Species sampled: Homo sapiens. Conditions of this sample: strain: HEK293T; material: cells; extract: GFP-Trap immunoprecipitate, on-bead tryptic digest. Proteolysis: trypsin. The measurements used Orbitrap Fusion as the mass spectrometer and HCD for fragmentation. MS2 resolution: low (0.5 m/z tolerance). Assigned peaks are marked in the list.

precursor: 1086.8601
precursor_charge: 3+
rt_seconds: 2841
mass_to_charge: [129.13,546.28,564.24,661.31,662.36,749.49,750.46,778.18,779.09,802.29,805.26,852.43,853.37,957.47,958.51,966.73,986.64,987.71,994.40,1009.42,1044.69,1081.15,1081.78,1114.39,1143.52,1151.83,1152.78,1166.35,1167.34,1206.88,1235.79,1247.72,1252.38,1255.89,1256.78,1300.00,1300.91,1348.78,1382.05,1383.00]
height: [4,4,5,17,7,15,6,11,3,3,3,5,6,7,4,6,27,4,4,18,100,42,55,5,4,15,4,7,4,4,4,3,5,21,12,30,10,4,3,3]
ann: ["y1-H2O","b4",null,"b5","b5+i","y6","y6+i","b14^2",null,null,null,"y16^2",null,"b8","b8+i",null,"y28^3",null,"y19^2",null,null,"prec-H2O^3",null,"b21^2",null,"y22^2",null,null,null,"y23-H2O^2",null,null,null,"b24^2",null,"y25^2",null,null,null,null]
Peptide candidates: {"[+42.0106]-MESRDPAQPMSPGEATQSGARPADRYGLLK": "60%"}
Measured neutral mass: 3257.558 Da